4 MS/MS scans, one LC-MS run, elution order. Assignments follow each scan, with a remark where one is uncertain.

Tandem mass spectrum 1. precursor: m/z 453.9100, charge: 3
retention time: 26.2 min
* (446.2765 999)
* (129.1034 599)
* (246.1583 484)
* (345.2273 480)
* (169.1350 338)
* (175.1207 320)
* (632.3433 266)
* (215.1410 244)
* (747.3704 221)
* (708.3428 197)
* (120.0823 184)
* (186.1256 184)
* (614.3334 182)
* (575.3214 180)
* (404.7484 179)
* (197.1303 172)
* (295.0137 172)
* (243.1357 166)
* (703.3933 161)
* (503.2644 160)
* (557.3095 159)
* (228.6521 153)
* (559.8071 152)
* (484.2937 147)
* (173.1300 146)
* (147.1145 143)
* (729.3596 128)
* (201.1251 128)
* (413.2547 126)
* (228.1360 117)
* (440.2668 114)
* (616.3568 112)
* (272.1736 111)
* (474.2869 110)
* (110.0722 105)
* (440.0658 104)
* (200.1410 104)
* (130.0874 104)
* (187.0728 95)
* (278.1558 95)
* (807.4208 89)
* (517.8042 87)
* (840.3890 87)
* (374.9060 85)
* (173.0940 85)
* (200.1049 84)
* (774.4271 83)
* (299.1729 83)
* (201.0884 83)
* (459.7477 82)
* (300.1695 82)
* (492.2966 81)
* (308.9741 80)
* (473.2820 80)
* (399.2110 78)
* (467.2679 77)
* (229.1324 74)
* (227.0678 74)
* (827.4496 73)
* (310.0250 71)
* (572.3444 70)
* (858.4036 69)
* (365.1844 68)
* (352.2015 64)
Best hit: Q[Deamidated]LNKENWTVVK
Reliability: 30%
Could also be: AETRAEEAPEKK picked at isotope +1 10%
Ions assigned for the first candidate: 129.1034 (y1-H2O); 130.0874 (y1-NH3); 147.1145 (y1); 173.1300 (y3++); 215.1410 (a2); 243.1357 (b2); 467.2679 (b4-H2O)

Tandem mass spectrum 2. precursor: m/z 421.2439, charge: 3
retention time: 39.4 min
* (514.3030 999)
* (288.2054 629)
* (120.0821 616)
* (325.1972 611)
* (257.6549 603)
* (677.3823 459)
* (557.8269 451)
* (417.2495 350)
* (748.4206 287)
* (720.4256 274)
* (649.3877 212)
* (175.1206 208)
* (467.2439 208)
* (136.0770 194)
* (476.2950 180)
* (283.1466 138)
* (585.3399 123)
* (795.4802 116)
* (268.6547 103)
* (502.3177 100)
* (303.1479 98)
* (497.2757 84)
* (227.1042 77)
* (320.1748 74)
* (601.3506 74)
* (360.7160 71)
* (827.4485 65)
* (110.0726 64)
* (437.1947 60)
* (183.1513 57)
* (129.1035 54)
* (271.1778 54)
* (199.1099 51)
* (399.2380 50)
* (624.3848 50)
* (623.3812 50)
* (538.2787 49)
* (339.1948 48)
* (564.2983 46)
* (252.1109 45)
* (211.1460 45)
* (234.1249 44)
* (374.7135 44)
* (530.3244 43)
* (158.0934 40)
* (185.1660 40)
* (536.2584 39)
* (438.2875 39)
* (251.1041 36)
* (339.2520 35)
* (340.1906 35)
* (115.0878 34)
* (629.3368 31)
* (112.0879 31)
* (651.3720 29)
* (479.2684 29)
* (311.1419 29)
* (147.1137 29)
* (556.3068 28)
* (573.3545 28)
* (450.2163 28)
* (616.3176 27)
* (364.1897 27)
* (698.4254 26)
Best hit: FYRPLAPELR
Reliability: 99%
Formula: C60H92N16O14; Bond coverage: 9 of 9; From protein: RCC1 domain-containing protein 1 (RCCD1, A6NED2); Residues whose order the peaks leave open: none
Ions assigned: 112.0879 (imm(R-NH3)); 120.0821 (imm(F)); 136.0770 (imm(Y)); 158.0934 (y1-NH3); 175.1206 (y1); 183.1513 (int PL-CO); 199.1099 (int PE-CO); 211.1460 (int PL); 227.1042 (int PE); 234.1249 (b3++); 257.6549 (y4++); 271.1778 (y2-NH3); 283.1466 (a2); 288.2054 (y2); 311.1419 (b2); 320.1748 (int YR); 339.1948 (b5++); 340.1906 (int PEL); 374.7135 (b6++); 399.2380 (y3-H2O); 417.2495 (y3); 438.2875 (int RPLA); 450.2163 (b3-NH3); 467.2439 (b3); 476.2950 (y8++); 497.2757 (y4-NH3); 514.3030 (y4); 557.8269 (y9++); 564.2983 (b4); 585.3399 (y5); 649.3877 (a5); 677.3823 (b5); 698.4254 (y6); 720.4256 (a6); 748.4206 (b6); 795.4802 (y7)

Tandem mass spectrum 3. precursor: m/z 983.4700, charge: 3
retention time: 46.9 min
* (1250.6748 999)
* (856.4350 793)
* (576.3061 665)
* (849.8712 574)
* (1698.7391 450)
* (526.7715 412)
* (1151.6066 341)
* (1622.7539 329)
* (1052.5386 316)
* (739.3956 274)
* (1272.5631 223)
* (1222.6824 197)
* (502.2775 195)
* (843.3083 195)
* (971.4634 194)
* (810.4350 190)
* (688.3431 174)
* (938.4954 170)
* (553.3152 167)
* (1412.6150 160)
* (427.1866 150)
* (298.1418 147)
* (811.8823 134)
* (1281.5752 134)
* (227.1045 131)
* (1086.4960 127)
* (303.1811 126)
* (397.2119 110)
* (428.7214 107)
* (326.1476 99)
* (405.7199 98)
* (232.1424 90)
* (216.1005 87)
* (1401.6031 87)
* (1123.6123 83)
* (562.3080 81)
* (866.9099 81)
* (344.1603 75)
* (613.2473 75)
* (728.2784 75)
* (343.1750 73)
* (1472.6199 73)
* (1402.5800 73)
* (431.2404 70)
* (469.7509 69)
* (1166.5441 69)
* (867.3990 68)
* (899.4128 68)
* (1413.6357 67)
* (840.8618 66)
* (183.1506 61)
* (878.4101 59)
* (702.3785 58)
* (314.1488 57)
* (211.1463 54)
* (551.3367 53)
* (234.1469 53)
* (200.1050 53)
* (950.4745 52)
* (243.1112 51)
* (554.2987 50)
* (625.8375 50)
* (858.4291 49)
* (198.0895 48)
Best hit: RGEPLWAQNVVPEAEGEDDPAGEAQAGR
Reliability: 99%
Formula: C124H190N38O46; Bond coverage: 18 of 27; From protein: RCC1 domain-containing protein 1 (RCCD1, A6NED2); Residues whose order the peaks leave open: R1-E3, P4-L5, P12-A14, G16-E17, P20-A21, G22-E23, G27-R28
Ions assigned: 183.1506 (int PL-CO); 200.1050 (int AQ); 211.1463 (int PL); 227.1045 (int EP); 232.1424 (y2); 243.1112 (int QN); 298.1418 (int PEA); 303.1811 (y3); 314.1488 (int AQN); 326.1476 (b3-NH3); 343.1750 (b3); 397.2119 (int GEPL); 405.7199 (b7++); 427.1866 (int PEAE); 428.7214 (y9++); 431.2404 (y4); 469.7509 (b8++); 502.2775 (y5); 526.7715 (b9++); 553.3152 (b5); 576.3061 (b10++); 625.8375 (b11++); 688.3431 (y7); 739.3956 (b6); 810.4350 (b7); 840.8618 (y17-H2O++); 849.8712 (y17++); 856.4350 (y9); 858.4291 (b16-H2O++); 899.4128 (y18++); 938.4954 (b8); 971.4634 (y10); 1052.5386 (b9); 1086.4960 (y11); 1123.6123 (a10); 1151.6066 (b10); 1222.6824 (a11); 1250.6748 (b11); 1272.5631 (y13); 1401.6031 (y14); 1698.7391 (y17)

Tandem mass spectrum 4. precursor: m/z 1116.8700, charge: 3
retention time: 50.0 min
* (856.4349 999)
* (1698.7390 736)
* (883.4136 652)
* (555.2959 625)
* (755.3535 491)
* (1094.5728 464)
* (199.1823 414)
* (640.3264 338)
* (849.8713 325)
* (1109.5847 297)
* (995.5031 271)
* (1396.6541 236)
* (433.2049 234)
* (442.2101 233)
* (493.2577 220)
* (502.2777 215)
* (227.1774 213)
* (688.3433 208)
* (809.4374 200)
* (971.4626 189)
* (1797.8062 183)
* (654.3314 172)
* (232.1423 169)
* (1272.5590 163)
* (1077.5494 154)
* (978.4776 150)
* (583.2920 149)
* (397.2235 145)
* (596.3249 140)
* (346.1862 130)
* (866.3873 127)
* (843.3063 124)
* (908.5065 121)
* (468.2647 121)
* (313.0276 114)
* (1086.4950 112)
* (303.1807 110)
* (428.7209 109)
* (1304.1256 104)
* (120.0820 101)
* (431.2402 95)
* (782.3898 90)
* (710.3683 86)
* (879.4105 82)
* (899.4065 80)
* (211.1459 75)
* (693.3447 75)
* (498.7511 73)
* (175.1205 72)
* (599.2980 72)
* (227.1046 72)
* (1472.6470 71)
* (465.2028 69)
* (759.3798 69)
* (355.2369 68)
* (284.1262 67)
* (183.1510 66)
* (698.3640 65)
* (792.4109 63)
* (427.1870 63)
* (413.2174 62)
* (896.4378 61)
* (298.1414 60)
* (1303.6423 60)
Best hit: ESALRGEPLWAQNVVPEAEGEDDPAGEAQAGR
Reliability: 90%
Formula: C141H218N42O53; Bond coverage: 15 of 31; From protein: RCC1 domain-containing protein 1 (RCCD1, A6NED2); Residues whose order the peaks leave open: E1-R5, G6-V14, P16-E17, A18-E19, G20-E21, G26-E27
Ions assigned: 175.1205 (y1); 232.1423 (y2); 284.1262 (int GEP); 298.1414 (int PEA); 303.1807 (y3); 413.2174 (int AQNV); 427.1870 (int PEAE); 428.7209 (y9++); 431.2402 (y4); 468.2647 (int PLWA); 502.2777 (y5); 596.3249 (b6-H2O); 688.3433 (y7); 710.3683 (int PLWAQN); 759.3798 (y8); 849.8713 (y17++); 856.4349 (y9); 899.4065 (y18++); 971.4626 (y10); 1086.4950 (y11); 1272.5590 (y13); 1396.6541 (y27++); 1472.6470 (y15); 1698.7390 (y17); 1797.8062 (y18)

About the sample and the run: Derived from Homo sapiens. Fragmentation used: HCD.